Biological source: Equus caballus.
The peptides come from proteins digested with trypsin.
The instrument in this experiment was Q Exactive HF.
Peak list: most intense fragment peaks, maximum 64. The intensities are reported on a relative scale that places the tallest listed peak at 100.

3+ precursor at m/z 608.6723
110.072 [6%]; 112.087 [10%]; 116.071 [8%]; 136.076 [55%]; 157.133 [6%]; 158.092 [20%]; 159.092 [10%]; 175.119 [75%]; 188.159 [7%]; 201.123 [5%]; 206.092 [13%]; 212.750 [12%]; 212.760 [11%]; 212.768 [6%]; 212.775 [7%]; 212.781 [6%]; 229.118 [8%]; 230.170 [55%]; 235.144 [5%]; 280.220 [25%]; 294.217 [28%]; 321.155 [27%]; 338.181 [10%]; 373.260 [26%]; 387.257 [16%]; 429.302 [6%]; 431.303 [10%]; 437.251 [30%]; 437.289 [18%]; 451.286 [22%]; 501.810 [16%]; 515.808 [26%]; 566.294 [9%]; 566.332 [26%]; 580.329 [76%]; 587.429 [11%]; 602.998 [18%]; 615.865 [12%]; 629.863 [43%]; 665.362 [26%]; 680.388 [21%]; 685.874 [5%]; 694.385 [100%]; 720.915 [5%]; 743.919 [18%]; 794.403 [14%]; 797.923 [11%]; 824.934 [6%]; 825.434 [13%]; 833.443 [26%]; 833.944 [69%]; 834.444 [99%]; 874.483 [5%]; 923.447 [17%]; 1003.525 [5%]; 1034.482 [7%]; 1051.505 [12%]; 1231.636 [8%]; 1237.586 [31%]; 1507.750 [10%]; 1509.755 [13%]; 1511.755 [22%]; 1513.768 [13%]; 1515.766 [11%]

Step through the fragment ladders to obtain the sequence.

Since the precursor at m/z 608.6723 has charge 3+, its neutral mass is 1822.995 Da.

The y series is read from the C-terminus and starts from water plus a proton (19.018):
y1 175.119: +156.101 = R
y2 338.181: +163.062 = Y
y3 437.251: +99.070 = V
y4 566.294: +129.043 = E
y5 665.362: +99.068 = V
y6 794.403: +129.041 = E
y7 923.447: +129.044 = E
y8 1051.505: +128.058 = Q
y9 1237.586: +186.081 = W
Subtract the last y ion from the whole peptide (MH+): 586.42 = K(+229.16) with the terminal +229.16

The matching sequence is [+229.1629]-K[+229.1629]WQEEVEVYR, which has a calculated mass of 1822.998 Da.

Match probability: 99%
Ions assigned:
ion	m/z
Imm-R-NH3	112.087
Imm-Y	136.076
y1-NH3	158.092
Imm-W	159.092
y1	175.119
EV-CO internal	201.123
EV internal	229.118
cleaved tag	230.170
b1++	294.217
y2-NH3	321.155
y2	338.181
b2++	387.257
y3	437.251
b3++	451.286
b4++	515.808
y4	566.294
b5++	580.329
b1	587.429
parent-NH3+++	602.998
b6++	629.863
y5	665.362
b7-NH3++	685.874
b7++	694.385
b8++	743.919
y6	794.403
y7	923.447
y8-NH3	1034.482
y8	1051.505
y9	1237.586